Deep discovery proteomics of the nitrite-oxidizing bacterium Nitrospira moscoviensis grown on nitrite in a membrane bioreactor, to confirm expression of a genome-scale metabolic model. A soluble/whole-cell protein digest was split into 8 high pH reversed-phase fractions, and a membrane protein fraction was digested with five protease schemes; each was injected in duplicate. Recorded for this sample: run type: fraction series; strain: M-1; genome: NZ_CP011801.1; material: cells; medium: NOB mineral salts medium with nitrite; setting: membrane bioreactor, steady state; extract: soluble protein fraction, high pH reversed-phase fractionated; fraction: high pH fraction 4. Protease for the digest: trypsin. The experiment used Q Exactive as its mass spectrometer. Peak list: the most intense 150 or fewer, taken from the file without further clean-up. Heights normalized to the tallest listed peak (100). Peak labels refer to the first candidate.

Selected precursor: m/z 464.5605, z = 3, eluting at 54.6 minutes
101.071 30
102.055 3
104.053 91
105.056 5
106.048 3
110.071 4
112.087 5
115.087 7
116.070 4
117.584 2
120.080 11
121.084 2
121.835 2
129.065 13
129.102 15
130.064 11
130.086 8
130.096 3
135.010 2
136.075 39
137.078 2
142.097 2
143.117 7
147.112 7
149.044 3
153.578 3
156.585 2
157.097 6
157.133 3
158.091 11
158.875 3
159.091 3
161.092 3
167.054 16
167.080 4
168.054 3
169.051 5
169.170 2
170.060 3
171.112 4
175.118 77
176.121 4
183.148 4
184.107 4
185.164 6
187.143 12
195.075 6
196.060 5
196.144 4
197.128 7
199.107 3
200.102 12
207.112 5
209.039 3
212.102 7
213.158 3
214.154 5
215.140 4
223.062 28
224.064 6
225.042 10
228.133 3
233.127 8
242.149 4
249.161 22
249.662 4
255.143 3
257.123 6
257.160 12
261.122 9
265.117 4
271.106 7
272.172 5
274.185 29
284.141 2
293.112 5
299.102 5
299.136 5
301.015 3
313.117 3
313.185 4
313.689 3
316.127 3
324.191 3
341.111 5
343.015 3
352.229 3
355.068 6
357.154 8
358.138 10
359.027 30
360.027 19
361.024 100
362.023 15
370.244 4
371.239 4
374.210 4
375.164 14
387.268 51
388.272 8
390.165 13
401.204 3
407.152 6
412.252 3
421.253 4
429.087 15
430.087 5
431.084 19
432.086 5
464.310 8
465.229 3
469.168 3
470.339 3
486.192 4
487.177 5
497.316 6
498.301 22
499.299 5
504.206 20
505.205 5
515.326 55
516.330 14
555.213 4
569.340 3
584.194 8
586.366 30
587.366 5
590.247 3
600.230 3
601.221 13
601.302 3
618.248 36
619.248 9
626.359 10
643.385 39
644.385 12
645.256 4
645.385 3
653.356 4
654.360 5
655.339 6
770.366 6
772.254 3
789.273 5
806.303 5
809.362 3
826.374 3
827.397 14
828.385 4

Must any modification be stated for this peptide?
No, nothing to report.

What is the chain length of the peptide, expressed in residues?
The peptide is 12 residues long.

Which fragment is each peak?
ion	m/z
y1+ +R	175.12
y2+ +V	274.19
y3+ +L	387.27
y4+ +Q	515.33
y5+ +A	586.37
y6+ +G	643.39
b2+ +NP	212.10
b3+ +Y	375.16
b4+ +E	504.21
b5+ +N	618.25
b7+ +MG	806.30
y1-NH3+	158.09
y2-NH3+	257.16
y3-NH3+	370.24
y4-H2O+	497.32
y4-NH3+	498.30
y5-NH3+	569.34
y6-NH3+	626.36
b2-NH3+	195.08
b3-H2O+	357.15
b3-NH3+	358.14
b4-H2O+	486.19
b4-NH3+	487.18
b5-NH3+	601.22
a2+	184.11
int(GA)	129.07
int(LV-CO)	185.16
int(AQ)	200.10
int(LV)	213.16
int(QL-CO)	214.15
int(PY-CO)	233.13
int(QL)	242.15
int(GAQ)	257.12
int(PY)	261.12
int(YE-CO)	265.12
int(YE)	293.11
int(AQL)	313.19
int(PYE)	390.17
int(YEN)	407.15
int(AQLV)	412.25
imm(Q)	101.07
imm(E)	102.06
imm(M)	104.05
imm(R-NH3)	112.09
imm(Y)	136.08
imm(M) iso1	105.06
imm(Y) iso1	137.08
y1+ iso1	176.12
y3+ iso1	388.27
y4-NH3+ iso1	499.30
b4+ iso1	505.21
y4+ iso1	516.33
y5+ iso1	587.37
b5+ iso1	619.25
y6+ iso1	644.39
y6+ iso2	645.39

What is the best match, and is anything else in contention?
1. NPYENMGAQLVR (confidence 0.99)

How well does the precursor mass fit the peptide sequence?
From the calculated m/z, 464.5627, an error of -4.8 ppm follows.